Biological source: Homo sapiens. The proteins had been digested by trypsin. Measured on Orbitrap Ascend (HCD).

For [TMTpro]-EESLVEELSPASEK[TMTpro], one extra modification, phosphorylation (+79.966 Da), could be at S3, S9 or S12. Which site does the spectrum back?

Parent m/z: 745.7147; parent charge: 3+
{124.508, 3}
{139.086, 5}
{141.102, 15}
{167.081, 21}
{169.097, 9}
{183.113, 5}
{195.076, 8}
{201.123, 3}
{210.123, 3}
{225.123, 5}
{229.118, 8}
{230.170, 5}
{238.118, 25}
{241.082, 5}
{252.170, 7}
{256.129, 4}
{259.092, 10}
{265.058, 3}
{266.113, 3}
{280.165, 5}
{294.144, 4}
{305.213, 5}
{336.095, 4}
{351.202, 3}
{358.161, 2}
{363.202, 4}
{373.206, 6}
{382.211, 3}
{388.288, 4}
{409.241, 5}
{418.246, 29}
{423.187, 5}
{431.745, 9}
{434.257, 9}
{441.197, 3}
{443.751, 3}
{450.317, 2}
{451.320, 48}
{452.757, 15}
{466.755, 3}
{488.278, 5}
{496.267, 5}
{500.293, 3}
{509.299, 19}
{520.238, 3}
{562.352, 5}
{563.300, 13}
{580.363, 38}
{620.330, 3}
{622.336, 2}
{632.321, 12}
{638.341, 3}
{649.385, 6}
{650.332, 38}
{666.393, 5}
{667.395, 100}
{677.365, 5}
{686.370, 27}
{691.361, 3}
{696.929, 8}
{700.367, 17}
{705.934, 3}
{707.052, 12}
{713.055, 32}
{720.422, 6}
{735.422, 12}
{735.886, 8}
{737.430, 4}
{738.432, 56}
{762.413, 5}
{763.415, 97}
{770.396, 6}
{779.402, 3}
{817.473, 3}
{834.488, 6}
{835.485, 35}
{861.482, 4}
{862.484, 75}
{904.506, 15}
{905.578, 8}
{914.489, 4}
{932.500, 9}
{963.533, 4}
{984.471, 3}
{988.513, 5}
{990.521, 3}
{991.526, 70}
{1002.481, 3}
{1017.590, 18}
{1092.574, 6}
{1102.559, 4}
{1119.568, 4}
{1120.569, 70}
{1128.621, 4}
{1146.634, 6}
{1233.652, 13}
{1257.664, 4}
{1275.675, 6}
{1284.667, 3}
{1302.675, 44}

The modification is placed on S9, which gives [TMTpro]-EESLVEELS[Phospho]PASEK[TMTpro]. On the basis of y3 at 667.395, y4 at 738.432 and y5 at 835.485, the site that fits is S9, not S12. S9 accounts for b4 at 763.415, b5 at 862.484 and b6 at 991.526, which S3 cannot do.

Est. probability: 99%
Fragment annotation:
667.395	y3
763.415	b4
862.484	b5
991.526	b6
1120.569	b7
738.432	y4
451.320	y1
1302.675	b9-H3PO4
650.332	b3
580.363	y2
835.485	y5
713.055	parent-H3PO4+++
418.246	y5++
238.118	internal PAS-H2O
509.299	y7-H3PO4++
1017.590	y7-H3PO4
141.102	internal PA-CO
904.506	y6-H3PO4
452.757	y6-H3PO4++
563.300	b2
1233.652	b8
735.422	a4
632.321	b3-H2O
259.092	internal EE
169.097	internal PA
434.257	b1
229.118	internal VE
649.385	y3-H2O
1092.574	a7
1275.675	y9-H3PO4
834.488	a5
720.422	y4-H2O
1146.634	y8-H3PO4
409.241	y5-H2O++
562.352	y2-H2O
183.113	internal SL-H2O
241.082	internal EE-H2O
305.213	tag ion
256.129	internal PAS
336.095	internal S[Phospho]PA
963.533	a6
1102.559	b7-H2O
265.058	internal S[Phospho]P
638.341	y9-H3PO4++
817.473	y5-H2O
1002.481	y6
201.123	internal SL
984.471	y6-H2O
622.336	a3
358.161	internal VEE